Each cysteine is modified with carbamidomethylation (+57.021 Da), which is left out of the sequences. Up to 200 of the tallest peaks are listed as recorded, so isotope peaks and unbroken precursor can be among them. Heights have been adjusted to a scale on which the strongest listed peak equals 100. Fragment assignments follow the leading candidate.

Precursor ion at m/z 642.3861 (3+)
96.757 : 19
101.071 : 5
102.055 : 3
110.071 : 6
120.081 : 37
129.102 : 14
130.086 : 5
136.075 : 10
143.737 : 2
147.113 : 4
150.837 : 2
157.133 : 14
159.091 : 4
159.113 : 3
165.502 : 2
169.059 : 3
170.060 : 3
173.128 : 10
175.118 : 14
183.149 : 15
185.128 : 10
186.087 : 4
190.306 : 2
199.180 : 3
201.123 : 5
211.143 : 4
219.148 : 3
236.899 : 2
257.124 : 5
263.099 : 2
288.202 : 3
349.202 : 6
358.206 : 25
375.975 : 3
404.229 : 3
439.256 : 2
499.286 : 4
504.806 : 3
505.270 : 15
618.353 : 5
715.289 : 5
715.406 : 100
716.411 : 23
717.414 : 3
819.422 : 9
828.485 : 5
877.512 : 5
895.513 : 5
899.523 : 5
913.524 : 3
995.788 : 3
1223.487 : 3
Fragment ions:
y1	175.118
y3	404.229
y4	505.270
y5	618.353
y6	715.406
y6²⁺	358.206
y7	828.485
y8	899.523
b2	185.128
b5	499.286
b9	913.524
y6-H2O²⁺	349.202
b9-H2O	895.513
a2	157.133
int LS-CO	173.128
int IP-CO	183.149
int LS	201.123
int IP	211.143
imm Q	101.071
y6 13C	716.411
y6 13C2	717.414
ID: LATNVLLSTLAIPLTTQR (very high)
Calculated monoisotopic mass: 1924.1357 Da; Matched intensity: 61%; Protein: eIF3a PCI domain-containing protein (TRIADDRAFT_50583, B3S2S1); Observed mass: 1924.136 Da; Order taken from the database: L1-A2, T3-V5, L6-T9, T16-Q17

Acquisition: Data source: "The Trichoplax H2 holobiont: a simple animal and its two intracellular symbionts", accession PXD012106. The origin of the sample is Trichoplax sp. H2. Experimental condition: material: whole animals. Digestion: trypsin. Fragment spectra were generated by HCD and measured on Q Exactive.